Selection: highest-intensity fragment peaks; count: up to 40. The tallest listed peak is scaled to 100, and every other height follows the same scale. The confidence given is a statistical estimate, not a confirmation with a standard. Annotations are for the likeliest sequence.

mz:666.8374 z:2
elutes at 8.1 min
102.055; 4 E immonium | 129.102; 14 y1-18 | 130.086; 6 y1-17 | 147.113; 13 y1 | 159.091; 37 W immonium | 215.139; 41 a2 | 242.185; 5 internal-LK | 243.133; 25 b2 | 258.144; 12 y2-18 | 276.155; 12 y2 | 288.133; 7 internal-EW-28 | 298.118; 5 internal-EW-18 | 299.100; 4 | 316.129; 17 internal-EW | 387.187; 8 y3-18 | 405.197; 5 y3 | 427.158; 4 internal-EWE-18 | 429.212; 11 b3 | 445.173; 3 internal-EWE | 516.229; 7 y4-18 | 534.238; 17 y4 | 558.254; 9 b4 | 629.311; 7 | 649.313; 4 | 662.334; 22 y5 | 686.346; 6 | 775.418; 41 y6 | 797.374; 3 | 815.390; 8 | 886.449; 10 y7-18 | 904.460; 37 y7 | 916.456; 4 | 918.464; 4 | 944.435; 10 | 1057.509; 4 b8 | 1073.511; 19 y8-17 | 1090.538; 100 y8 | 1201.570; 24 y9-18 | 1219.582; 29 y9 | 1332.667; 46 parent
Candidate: LEWELKEEEK
Probability: 99%
Elemental formula: C60H93N13O21
Mass error: -0.5 ppm
Matched intensity: 92%
Cleavages seen: 9 of 9
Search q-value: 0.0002
Stretches of unproven order: none

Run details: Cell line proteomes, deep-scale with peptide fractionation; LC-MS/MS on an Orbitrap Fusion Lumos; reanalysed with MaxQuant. Proteolysis was carried out with trypsin. These spectra were measured on Orbitrap Fusion Lumos.